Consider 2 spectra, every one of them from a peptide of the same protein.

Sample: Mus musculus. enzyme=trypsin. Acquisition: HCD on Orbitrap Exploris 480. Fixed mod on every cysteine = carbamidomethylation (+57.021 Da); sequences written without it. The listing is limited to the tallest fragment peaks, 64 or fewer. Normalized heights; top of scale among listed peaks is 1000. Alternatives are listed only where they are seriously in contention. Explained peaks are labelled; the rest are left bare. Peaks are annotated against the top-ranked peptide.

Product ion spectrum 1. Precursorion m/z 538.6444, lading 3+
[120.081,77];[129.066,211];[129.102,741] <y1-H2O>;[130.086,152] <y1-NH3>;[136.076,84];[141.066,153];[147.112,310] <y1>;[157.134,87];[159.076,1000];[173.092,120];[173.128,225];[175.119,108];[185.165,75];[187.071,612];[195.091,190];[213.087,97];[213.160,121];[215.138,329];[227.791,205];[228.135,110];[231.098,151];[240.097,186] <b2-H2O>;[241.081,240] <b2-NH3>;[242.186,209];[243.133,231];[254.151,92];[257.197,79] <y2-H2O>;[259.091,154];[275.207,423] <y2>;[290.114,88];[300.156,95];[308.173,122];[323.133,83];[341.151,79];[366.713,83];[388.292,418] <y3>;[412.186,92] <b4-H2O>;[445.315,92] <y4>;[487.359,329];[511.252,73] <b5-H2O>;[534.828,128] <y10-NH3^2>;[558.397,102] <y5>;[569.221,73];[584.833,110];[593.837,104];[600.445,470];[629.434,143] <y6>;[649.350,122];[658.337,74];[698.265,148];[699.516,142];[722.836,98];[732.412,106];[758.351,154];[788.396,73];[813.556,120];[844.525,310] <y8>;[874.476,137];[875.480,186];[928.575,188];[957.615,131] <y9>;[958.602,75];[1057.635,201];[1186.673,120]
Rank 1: EQTAVQISQALGLKK
Confidence in the match: firm, 99%
Alternative assignments: none found

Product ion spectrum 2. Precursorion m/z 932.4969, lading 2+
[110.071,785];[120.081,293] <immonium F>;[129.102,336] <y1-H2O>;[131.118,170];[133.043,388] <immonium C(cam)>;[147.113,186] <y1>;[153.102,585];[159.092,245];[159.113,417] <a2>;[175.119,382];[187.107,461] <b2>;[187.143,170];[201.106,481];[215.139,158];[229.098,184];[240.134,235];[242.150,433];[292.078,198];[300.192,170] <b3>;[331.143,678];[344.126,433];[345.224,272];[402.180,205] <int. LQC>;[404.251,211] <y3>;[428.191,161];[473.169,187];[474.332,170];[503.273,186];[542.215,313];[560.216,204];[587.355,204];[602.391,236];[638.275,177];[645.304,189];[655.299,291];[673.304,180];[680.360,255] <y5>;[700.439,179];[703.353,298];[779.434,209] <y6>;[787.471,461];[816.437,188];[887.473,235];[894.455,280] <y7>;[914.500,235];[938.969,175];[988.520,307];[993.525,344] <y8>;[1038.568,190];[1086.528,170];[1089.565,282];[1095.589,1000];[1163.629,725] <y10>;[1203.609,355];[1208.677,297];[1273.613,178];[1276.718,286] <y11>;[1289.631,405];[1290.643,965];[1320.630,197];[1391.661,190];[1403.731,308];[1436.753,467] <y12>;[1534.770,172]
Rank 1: SVLQCLGIVDVFEKEK
Confidence in the match: firm, 99%
Alternative assignments: none found
Likely co-fragmented peptide: AVCMLSNTTAIAEAWAR [z=2] - 175.119 (y1), 331.143 (b3), 503.273 (y4), 703.353 (y6), 816.437 (y7), 887.473 (y8), 988.520 (y9), 1089.565 (y10), 1203.609 (y11), 1290.643 (y12), 1403.731 (y13), 1534.770 (y14)

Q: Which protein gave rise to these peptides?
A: R86 (Serpinb9b, Q9DAV6).

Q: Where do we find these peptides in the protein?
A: EQTAVQISQALGLKK (48-62), SVLQCLGIVDVFEKEK (282-297).

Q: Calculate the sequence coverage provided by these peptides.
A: 31 of 377 residues, which is 8%.